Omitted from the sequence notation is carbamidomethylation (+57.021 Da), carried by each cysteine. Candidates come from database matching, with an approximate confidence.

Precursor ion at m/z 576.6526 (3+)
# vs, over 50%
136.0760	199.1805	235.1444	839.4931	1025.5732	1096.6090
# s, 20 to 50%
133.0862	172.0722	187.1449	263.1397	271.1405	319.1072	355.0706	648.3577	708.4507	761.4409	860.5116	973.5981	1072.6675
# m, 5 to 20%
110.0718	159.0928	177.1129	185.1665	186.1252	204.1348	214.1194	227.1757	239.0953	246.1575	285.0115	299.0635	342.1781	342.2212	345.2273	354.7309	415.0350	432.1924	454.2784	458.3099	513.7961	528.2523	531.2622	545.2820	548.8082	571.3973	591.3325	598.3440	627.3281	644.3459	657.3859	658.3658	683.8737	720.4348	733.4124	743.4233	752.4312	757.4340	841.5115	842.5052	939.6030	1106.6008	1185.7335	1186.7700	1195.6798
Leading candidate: VYVGNVAWMHILVAR
Estimated confidence: 99%
Modifications: none; Molecular formula: C81H126N22O18S; Monoisotopic mass: 1726.9341 Da; Matched intensity: 53%; Cleavages seen: 11 of 14; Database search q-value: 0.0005; From protein: 3 beta-hydroxysteroid dehydrogenase type 7 (Hsd3b7, Q9EQC1); Residues: 229-243; Taxon: Mus musculus; Order not fixed by the main ion series: V1-Y2, G4-N5, A14-R15
Fragment annotation:
  110.0718 immonium H
  136.0760 immonium Y
  159.0928 immonium W
  172.0722 int GN
  186.1252 int NV-CO
  214.1194 int NV
  235.1444 a2
  246.1575 y2
  263.1397 b2
  271.1405 int VGN
  342.1781 int GNVA
  345.2273 y3
  354.7309 y6^2
  458.3099 y4
  548.8082 y9^2
  571.3973 y5
  598.3440 y10^2
  683.8737 y12^2
  708.4507 y6
  733.4124 y13^2
  839.4931 y7
  1025.5732 y8
  1096.6090 y9
  1195.6798 y10
Further peaks fit a co-eluting peptide: LLGNM(ox)IVIVLGHHLGK (3+, m/z 577.34): y2 204.1348, b2 227.1757, y4 454.2784, y6 648.3577, b6 658.3658, b7 757.4340, y7 761.4409, y8 860.5116, y9 973.5981, y10 1072.6675

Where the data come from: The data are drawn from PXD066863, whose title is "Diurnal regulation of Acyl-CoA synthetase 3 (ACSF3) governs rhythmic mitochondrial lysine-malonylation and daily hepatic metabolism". The material is from Mus musculus. Sample details: material: liver; genotype: Acsf3 knockdown (sh-Acsf3); time: 21 hour; extract: anti-malonyl-lysine antibody enrichment; spike-in: heavy SILAC liver reference mix. Protease: trypsin. Fragmentation was carried out by HCD, with Orbitrap Exploris 480 as the instrument.